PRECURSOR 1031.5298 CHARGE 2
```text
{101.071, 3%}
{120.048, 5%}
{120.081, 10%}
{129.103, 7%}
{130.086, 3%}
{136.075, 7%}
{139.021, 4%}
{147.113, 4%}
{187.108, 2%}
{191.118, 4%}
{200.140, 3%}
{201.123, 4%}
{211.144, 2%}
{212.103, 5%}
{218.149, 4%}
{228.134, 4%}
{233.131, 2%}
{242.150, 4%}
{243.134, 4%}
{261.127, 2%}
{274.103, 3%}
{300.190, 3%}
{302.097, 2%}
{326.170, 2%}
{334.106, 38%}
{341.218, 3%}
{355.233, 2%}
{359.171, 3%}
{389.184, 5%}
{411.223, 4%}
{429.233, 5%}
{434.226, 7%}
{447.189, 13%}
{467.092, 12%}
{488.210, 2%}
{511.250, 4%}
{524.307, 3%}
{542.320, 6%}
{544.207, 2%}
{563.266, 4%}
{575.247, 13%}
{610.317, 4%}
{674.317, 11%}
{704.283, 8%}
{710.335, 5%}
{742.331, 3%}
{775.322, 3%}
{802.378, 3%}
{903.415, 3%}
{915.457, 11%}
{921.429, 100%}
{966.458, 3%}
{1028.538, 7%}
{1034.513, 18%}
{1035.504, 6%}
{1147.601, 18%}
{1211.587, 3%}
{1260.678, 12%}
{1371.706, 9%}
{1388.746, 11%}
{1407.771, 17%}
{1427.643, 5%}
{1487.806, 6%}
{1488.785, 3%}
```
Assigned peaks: imm. Q at 101.071, imm. F at 120.081, y1-H2O at 129.103, y1-NH3 at 130.086, y1 at 147.113, y2-H2O at 200.140, y2-NH3 at 201.123, int(IP) at 211.144, int(PN) at 212.103, y2 at 218.149, int(QV) at 228.134, int(M(ox)L-CO) at 233.131, int(LQ) at 242.150, int(M(ox)L) at 261.127, b3 at 334.106, int(LQV) at 341.218, int(QLL) at 355.233, int(PNF) at 359.171, int(M(ox)LQ) at 389.184, y4 at 434.226, b4 at 447.189, int(PNFE) at 488.210, b5-CH4SO at 511.250, y5 at 563.266, b5 at 575.247, b6-CH4SO at 610.317, b6 at 674.317, int(PNFETD) at 704.283, y6 at 710.335, b7 at 802.378, y8-H2O at 903.415, b8 at 915.457, y8 at 921.429, b9 at 1028.538, y9 at 1034.513, y10 at 1147.601, y11 at 1260.678, y12-NH3 at 1371.706, y12 at 1388.746, y13 at 1487.806
Shortlist:
1. DAM(ox)LQVQLLIPNFETDAK [almost certain, 99%]
Mods: oxidation on M3; Calculated mass: 2061.0452 Da; Bonds covered: 13 of 17; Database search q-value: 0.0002; Protein's organism: Danio rerio; Stretches of unproven order: D1-M3, P11-N12, T15-D16

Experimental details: Taxon: Danio rerio. Sample details: material: larval heads. Enzyme: trypsin. The mass spectrometer used for acquisition was Q Exactive. Charge deconvolution was applied to those fragments whose charge was readable.